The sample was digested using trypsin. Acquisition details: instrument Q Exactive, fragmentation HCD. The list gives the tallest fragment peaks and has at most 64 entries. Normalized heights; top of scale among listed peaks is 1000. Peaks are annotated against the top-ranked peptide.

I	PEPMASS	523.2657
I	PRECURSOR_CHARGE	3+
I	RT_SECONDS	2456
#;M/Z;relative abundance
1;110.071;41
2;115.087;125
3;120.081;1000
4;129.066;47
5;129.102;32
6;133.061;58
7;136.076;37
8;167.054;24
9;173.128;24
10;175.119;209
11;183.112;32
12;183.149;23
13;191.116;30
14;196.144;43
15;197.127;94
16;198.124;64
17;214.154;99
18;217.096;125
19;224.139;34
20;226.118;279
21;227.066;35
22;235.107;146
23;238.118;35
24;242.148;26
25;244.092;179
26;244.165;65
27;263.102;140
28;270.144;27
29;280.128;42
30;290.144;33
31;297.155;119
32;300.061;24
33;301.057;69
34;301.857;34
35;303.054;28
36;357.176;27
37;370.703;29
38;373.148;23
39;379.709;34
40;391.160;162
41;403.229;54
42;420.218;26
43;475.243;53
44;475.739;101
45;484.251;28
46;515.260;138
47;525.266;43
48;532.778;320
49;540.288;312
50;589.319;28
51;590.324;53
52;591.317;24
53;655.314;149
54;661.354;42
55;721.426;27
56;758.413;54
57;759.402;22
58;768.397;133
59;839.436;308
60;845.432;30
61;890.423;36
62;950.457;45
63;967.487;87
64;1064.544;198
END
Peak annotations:
| m/z | ion |
|---|---|
| 175.12 | y1 +R |
| 290.14 | y2 +D |
| 403.23 | y3 +L |
| 540.29 | y4 +H |
| 655.31 | y5 +D |
| 768.40 | y6 +L |
| 839.44 | y7 +A |
| 420.22 | y7(2+) |
| 967.49 | y8 +Q |
| 484.25 | y8(2+) |
| 1064.54 | y9 +P |
| 532.78 | y9(2+) |
| 589.32 | y10(2+) +L |
| 263.10 | b2 +FD |
| 391.16 | b3 +Q |
| 475.24 | y8-H2O(2+) |
| 475.74 | y8-NH3(2+) |
| 373.15 | b3-H2O |
| 235.11 | a2 |
| 198.12 | int. PQ-CO |
| 214.15 | int. QL-CO |
| 226.12 | int. PQ |
| 242.15 | int. QL |
| 244.09 | int. DQ |
| 297.16 | int. PQA |
| 357.18 | int. DQL |
| 525.27 | int. PQALD |
| 110.07 | imm. H |
| 120.08 | imm. F |
Possible identities:
* FDQLPQALDHLDR (near certain)
Modifications: none | Elemental formula: C69H106N20O22 | Calculated mass: 1566.7791 Da | Error: -2.4 ppm | Explained intensity: 73% | Backbone bonds with an ion: 11 of 12 | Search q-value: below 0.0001 | Neutral mass: 1566.775 Da